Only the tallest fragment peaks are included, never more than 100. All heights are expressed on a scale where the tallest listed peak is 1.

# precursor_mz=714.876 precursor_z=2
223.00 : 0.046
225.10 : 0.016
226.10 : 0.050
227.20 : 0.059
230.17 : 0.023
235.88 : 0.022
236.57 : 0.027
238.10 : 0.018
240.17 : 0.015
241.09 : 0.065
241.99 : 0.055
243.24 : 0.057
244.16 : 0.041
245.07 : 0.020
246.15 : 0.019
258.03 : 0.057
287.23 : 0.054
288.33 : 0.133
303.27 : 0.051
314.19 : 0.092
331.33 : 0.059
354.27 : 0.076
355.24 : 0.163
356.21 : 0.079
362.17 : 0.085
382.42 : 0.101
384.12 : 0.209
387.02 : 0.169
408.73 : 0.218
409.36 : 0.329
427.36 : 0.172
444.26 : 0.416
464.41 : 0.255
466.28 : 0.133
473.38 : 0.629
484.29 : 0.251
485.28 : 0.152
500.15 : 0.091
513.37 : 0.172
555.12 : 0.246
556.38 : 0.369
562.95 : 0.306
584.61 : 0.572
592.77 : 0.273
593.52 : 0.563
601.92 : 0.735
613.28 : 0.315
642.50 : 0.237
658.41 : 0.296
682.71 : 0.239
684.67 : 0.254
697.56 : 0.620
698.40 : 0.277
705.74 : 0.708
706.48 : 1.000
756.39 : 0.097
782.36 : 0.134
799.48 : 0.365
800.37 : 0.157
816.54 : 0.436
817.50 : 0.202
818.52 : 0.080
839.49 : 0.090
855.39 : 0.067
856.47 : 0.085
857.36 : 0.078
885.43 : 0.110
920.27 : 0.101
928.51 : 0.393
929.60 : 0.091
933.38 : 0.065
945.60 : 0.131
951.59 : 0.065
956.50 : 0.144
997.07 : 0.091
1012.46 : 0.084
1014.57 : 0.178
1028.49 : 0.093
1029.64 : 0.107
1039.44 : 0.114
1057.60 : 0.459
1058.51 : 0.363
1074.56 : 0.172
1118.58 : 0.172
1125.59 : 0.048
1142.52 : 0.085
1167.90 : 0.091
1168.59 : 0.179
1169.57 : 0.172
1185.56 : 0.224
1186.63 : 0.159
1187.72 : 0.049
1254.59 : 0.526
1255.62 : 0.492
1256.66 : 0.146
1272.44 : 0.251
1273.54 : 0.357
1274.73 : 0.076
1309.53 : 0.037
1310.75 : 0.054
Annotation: 331.33 = y2; 444.26 = y3; 816.54 = y6; 408.73 = y6++; 945.60 = y7; 473.38 = y7++; 1074.56 = y8; 601.92 = y9++; 658.41 = y10++; 227.20 = b2; 355.24 = b3; 484.29 = b4; 613.28 = b5; 856.47 = b7; 1254.59 = b10; 314.19 = y2-NH3; 1185.56 = y9-NH3; 466.28 = b4-H2O; 705.74 = precursor-H2O++; 817.50 = y6 iso1; 1186.63 = y9-NH3 iso1; 1255.62 = b10 iso1
Interpretation: LLQEENEELRR
P(correct): 0.99
Runners-up: none
Chemical formula: C59H101N19O22 | Monoisotopic mass: 1427.7369 Da | Explained intensity: 34% | Bonds covered: 9 of 10 | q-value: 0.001 | Protein match: Tight junction-associated protein 1 (TJAP1, Q5JTD0) | Location: 44-54 | Observed mass: 1427.737 Da

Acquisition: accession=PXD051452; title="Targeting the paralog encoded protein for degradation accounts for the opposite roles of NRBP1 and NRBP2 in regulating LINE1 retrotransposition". Species: Homo sapiens. The protein sample was treated with trypsin for digestion. Fragment m/z values are accurate only to about 0.5.